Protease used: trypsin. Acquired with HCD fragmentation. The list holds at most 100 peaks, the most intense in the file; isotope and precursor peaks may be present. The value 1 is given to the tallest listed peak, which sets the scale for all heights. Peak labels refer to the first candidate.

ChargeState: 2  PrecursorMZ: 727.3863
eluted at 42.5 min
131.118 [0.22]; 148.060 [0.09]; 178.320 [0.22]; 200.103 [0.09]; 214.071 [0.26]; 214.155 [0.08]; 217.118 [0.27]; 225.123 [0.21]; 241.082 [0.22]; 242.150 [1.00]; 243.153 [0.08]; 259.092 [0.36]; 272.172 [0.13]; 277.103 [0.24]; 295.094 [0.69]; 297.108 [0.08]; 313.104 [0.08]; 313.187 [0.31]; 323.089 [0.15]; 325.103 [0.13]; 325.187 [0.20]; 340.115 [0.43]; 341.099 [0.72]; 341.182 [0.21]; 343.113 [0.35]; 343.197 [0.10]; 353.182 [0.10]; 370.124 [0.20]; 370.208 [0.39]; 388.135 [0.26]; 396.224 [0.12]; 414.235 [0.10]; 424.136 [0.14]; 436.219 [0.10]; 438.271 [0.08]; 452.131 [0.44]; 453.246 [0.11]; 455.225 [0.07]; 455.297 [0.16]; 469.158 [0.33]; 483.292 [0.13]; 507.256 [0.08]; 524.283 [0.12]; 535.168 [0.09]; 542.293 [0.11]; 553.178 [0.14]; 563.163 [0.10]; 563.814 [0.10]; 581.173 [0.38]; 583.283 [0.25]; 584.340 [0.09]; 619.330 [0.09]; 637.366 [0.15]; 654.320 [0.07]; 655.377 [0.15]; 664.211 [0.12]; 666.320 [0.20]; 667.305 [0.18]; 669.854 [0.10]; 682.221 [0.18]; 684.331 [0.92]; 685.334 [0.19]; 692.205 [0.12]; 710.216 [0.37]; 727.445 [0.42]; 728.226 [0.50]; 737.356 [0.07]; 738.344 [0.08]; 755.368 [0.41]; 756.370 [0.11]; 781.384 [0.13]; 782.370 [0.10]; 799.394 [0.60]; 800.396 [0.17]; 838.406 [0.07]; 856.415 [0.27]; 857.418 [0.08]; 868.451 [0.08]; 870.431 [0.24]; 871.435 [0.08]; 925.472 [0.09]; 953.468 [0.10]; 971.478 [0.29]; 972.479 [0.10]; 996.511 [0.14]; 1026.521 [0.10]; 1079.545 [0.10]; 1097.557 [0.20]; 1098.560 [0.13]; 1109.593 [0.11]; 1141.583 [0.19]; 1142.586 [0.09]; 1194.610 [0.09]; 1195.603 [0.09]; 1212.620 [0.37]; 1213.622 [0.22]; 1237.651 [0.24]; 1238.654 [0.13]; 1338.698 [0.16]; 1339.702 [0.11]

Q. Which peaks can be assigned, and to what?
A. 217.118 = y2 +TP; 799.394 = y7; 870.431 = y8 +A; 971.478 = y9 +T; 1141.583 = y11 +GL; 1212.620 = y12 +A; 242.150 = b2 +IQ; 313.187 = b3 +A; 370.208 = b4 +G; 483.292 = b5 +L; 584.340 = b6 +T; 655.377 = b7 +A; 1109.593 = b11; 1237.651 = b12 +Q; 619.330 = b12^2+; 1338.698 = b13 +T; 669.854 = b13^2+; 684.331 = y6-H2O; 781.384 = y7-H2O; 782.370 = y7-NH3; 953.468 = y9-H2O; 1194.610 = y12-H2O; 225.123 = b2-NH3; 353.182 = b4-NH3; 637.366 = b7-H2O; 214.155 = a2; 455.297 = a5; 341.182 = int. PDK; 343.197 = int. AGLT; 455.225 = int. PDKN; 583.283 = int. PDKNQ; 243.153 = b2 isotope; 685.334 = y6-H2O isotope; 800.396 = y7 isotope; 871.435 = y8 isotope; 972.479 = y9 isotope; 1142.586 = y11 isotope; 1213.622 = y12 isotope; 1238.654 = b12 isotope; 1339.702 = b13 isotope

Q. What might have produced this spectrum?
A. IQAGLTAPDKNQTP
Assignment confidence: 0.99
Lower-ranked matches: n/a

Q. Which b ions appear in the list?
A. b2, b3, b4, b5, b6, b7, b11, b12 and b13.